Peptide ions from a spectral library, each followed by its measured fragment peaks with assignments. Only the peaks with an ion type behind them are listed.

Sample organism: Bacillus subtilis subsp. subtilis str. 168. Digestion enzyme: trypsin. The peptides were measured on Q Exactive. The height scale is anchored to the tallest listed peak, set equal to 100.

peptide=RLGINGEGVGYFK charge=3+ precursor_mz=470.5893
102.06 23 immonium E
120.08 85 immonium F
129.10 69 y1-H2O
130.09 18 y1-NH3
136.08 45 immonium Y
147.11 43 y1
294.18 59 y2
327.21 46 b3
412.30 26 a4
440.30 49 b4
514.27 100 y4
533.27 25 y10-H2O 2+
611.37 30 b6
613.34 17 y5
670.36 39 y6
780.40 15 b8-NH3
Estimated probability: 0.99

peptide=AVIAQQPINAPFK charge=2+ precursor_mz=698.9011
101.07 16 immonium Q
129.10 13 y1-H2O
130.09 11 y1-NH3
143.12 81 a2
147.11 18 y1
157.13 6 int(IA-CO)
171.11 100 b2
185.13 20 int(IA)
200.10 30 int(AQ)
257.13 7 int(QQ)
284.20 57 b3
294.18 10 y2
313.19 16 int(IAQ)
325.19 17 int(PIN)
355.23 14 b4
391.23 59 y3
396.23 18 int(PINA)
462.27 32 y4
576.31 13 y5
786.45 99 y7
897.48 31 y8-NH3
1025.55 7 y9-NH3
1042.56 12 y9
1113.60 26 y10
Estimated probability: 0.99

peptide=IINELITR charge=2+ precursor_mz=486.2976
102.06 4 immonium E
175.12 28 y1
199.18 100 a2
227.17 13 b2
389.25 7 y3
502.34 13 y4
631.38 12 y5
745.42 91 y6
858.51 6 y7
Estimated probability: 0.99

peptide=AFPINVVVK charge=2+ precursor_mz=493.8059
120.08 100 immonium F
129.10 10 y1-H2O
147.11 14 y1
183.15 33 int(PI-CO)
191.12 57 a2
211.14 8 int(PI)
219.11 5 b2
246.18 4 y2
313.19 4 int(NVV)
325.19 12 int(PIN)
345.25 7 y3
424.25 18 int(PINV)
523.32 9 int(PINVV)
558.36 17 y5
671.44 9 y6
768.50 23 y7
Estimated probability: 0.99